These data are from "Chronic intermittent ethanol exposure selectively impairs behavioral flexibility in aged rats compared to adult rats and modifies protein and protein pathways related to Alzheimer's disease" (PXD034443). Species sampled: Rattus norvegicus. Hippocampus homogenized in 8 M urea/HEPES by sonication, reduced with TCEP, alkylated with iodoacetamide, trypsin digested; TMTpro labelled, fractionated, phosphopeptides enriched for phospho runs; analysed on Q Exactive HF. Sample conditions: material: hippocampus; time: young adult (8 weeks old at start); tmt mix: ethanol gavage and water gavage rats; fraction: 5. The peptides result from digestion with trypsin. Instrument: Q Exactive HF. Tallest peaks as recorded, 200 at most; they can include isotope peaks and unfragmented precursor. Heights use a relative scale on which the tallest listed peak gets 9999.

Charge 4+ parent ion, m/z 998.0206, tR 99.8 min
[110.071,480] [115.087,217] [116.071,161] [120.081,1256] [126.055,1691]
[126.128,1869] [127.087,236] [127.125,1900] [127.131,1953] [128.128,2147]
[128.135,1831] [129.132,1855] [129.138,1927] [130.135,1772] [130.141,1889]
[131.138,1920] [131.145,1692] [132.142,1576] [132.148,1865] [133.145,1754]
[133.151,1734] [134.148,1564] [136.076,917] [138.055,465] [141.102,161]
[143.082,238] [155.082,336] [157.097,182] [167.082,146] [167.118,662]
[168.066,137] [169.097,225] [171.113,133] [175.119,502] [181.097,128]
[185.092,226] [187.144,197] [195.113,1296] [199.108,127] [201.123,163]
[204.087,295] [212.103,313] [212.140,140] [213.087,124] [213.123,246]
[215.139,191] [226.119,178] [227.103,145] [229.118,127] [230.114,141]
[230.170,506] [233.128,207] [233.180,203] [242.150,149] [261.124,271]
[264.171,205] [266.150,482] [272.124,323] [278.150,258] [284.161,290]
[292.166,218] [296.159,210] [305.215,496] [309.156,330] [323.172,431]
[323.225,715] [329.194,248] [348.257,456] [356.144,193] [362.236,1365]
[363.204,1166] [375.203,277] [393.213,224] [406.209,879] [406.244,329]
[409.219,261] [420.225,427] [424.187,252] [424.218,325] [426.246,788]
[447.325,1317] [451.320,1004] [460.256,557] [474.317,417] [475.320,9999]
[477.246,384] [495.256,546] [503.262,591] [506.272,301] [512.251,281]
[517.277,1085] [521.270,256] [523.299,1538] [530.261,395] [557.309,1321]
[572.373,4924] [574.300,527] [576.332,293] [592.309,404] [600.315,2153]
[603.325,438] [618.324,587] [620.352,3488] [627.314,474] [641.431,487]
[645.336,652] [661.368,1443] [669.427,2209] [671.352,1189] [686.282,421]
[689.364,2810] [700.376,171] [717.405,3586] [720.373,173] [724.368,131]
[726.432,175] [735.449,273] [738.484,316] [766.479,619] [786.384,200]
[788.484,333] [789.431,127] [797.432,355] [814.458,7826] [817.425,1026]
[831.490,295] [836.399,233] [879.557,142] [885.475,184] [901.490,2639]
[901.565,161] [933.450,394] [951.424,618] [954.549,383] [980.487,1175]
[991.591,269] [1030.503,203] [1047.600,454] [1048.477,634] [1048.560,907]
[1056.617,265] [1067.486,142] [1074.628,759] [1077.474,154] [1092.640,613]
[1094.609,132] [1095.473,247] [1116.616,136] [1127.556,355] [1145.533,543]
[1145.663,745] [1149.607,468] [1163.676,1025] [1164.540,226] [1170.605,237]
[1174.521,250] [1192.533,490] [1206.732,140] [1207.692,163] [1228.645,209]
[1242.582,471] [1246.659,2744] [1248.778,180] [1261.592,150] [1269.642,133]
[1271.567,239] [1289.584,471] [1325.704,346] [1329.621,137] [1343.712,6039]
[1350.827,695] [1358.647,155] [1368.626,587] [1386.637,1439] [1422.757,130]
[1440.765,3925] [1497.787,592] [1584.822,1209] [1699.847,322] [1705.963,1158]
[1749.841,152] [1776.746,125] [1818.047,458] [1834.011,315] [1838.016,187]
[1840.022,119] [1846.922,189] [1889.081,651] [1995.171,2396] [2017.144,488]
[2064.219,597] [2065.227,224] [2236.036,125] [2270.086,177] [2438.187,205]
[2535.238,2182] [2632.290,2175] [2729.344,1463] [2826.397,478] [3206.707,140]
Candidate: [+304.2071]-GIPPPPQTAPPPPPAPYYFDSGPPPTFSPPPPPPGR [99%]
Modifications: a TMTpro tag on the N-terminus; Formula: C186[13C]7H275N41[15N]2O49; Monoisotopic mass: 3988.0524 Da; Precursor error: +0.2 ppm; Matched intensity: 73%; Backbone bonds with an ion: 30 of 35; Stretches of unproven order: P6-Q7, P14-A15, P16-Y18, P34-G35
Assigned peaks: 475.320 (b2) | 814.458 (y8) | 1343.712 (y13) | 572.373 (b3) | 1440.765 (y14) | 717.405 (y7) | 620.352 (y6) | 1246.659 (y12) | 901.490 (y9) | 669.427 (b4) | 2535.238 (y24) | 2632.290 (y25) | 128.128 (tag reporter) | 127.131 (tag reporter) | 129.138 (tag reporter) | 131.138 (tag reporter) | 127.125 (tag reporter) | 130.141 (tag reporter) | 126.128 (tag reporter) | 132.148 (tag reporter) | 129.132 (tag reporter) | 128.135 (tag reporter) | 130.135 (tag reporter) | 133.145 (tag reporter) | 133.151 (tag reporter) | 131.145 (tag reporter) | 132.142 (tag reporter) | 134.148 (tag reporter) | 523.299 (y5) | 2729.344 (y26) | 362.236 (b1) | 557.309 (internal PPPPPA) | 447.325 (a2) | 195.113 (internal PP) | 120.081 (F immonium) | 1584.822 (y16) | 363.204 (internal APPP) | 517.277 (internal PPPPQ) | 1163.676 (b9) | 136.076 (Y immonium) | 1048.560 (y10) | 426.246 (y4) | 1074.628 (b8-18) | 1145.663 (b9-18) | 167.118 (internal PP-28) | 766.479 (b5) | 1092.640 (b8) | 1497.787 (y15) | 618.324 (internal PPPPQT) | 460.256 (internal PPPPA) | 495.256 (internal PPQTA) | 175.119 (y1) | 305.215 (intact tag) | 641.431 (a4) | 266.150 (internal APP) | 2826.397 (y27) | 627.314 (internal PPPTFS) | 1149.607 (y11) | 603.325 (y6-17) | 323.172 (internal PPQ) | 420.225 (internal PPPQ) | 686.282 (internal PYYFD) | 592.309 (internal PPPQTA) | 530.261 (internal PPTFS) | 797.432 (y8-17) | 1325.704 (y13-18) | 155.082 (internal GP) | 424.218 (internal PPQT) | 1699.847 (y17) | 738.484 (a5) | 212.103 (internal QT-18) | 506.272 (y5-17) | 261.124 (internal PY) | 991.591 (b7) | 409.219 (y4-17) | 278.150 (internal PPT-18) | 521.270 (internal PPPQT) | 424.187 (internal PYY) | 329.194 (y3) | 127.087 (internal GP-28) | 185.092 (internal SP) | 169.097 (internal AP) | 393.213 (internal PPPT) | 292.166 (internal PPP) | 296.159 (internal PPT) | 1228.645 (y12-18) | 233.128 (internal PY-28) | 2438.187 (y23) | 1846.922 (y18) | 157.097 (internal SP-28) | 226.119 (internal PQ) | 2270.086 (y21) | 700.376 (y7-17) | 141.102 (internal AP-28) | 167.082 (internal SP-18) | 230.114 (internal QT) | 171.113 (internal PT-28) | 1422.757 (y14-18) | 181.097 (internal PT-18) | 199.108 (internal PT)
Looks chimeric with: [+304.2071]-GVDLVLNSLAEEK[+304.2071] [z=2] - 451.320 (y1) | 576.332 (b3) | 788.484 (b5) | 901.565 (b6) | 1094.609 (y7) | 1207.692 (y8)